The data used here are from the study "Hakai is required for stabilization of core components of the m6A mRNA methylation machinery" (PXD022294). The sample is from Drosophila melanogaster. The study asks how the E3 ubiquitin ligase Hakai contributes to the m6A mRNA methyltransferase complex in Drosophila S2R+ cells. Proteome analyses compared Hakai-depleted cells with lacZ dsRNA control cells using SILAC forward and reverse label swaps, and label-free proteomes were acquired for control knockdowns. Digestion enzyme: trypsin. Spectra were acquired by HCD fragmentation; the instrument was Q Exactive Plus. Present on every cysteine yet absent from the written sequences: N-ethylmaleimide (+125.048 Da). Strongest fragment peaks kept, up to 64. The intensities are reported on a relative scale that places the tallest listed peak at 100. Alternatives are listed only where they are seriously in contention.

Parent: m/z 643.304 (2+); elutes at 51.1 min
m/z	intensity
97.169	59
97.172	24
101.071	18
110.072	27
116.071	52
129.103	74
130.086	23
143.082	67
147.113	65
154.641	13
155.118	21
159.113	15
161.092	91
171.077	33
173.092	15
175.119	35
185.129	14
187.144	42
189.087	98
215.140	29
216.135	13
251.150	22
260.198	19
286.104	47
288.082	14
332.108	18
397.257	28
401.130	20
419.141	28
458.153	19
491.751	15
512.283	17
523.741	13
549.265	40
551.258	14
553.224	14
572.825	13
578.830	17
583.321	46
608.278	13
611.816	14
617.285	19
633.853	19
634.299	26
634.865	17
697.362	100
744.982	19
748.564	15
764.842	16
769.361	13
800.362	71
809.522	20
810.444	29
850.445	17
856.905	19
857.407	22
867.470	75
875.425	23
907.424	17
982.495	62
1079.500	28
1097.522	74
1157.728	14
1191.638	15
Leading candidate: STDDGLNADHIK, very strong
Modified residues: none
Chemical formula: C52H84N16O22
Explained intensity: 57%
Backbone bonds with an ion: 10 of 11
Protein match: HECT-type E3 ubiquitin transferase (HUWE1, X2JF73)
Taxon: Drosophila melanogaster
Measured neutral mass: 1284.593 Da
Order taken from the database: S1-T2
Marked peaks:
- 110.072: immonium H
- 129.103: y1-H2O
- 130.086: y1-NH3
- 147.113: y1
- 161.092: a2
- 171.077: b2-H2O
- 189.087: b2
- 251.150: int. HI
- 260.198: y2
- 286.104: b3-H2O
- 288.082: int. DDG
- 332.108: int. TDD
- 397.257: y3
- 401.130: b4-H2O
- 419.141: b4
- 458.153: b5-H2O
- 491.751: y9^2
- 512.283: y4
- 549.265: y10^2
- 583.321: y5
- 634.299: precursor-H2O^2
- 697.362: y6
- 810.444: y7
- 850.445: y8-NH3
- 867.470: y8
- 982.495: y9
- 1097.522: y10